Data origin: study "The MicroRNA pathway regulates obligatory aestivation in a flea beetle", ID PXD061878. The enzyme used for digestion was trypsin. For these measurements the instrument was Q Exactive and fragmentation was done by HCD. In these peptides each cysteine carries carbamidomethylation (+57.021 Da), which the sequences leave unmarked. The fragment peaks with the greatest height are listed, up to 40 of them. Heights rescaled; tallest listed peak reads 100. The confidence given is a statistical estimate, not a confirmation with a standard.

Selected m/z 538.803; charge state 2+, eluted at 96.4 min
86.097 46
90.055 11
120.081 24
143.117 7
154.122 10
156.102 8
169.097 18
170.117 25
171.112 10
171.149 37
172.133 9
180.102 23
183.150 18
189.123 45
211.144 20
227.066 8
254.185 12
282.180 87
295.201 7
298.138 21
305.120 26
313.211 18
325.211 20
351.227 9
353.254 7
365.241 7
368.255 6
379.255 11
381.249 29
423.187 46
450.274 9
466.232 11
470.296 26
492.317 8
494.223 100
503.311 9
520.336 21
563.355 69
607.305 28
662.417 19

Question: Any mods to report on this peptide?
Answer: Yes, record cyclisation to pyroglutamate on the N-terminus.

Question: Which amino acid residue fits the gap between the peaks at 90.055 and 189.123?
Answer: The gap equals 99.068 and corresponds to valine (V), which has a residue mass of 99.068.

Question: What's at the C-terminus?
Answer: That is alanine (A).

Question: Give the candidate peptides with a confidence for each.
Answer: [Gln->pyro-Glu]-QDVPAIPIAVA (prob. 99%)

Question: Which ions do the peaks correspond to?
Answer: y1 90.055, y2 189.123, y5 470.296, b2 227.066, b4 423.187, b5 494.223, b6 607.305, y2-H2O 171.112, a3 298.138, a5 466.232, int. PAI 282.180, int. VPAI 381.249, int. PAIPI 492.317, int. PAIPIA 563.355, imm. L/I 86.097

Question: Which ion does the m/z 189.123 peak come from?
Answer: The identity of the m/z 189.123 peak is y2: the last 2 residues (VA), charge 1+.

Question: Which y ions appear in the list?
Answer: y1, y2 and y5.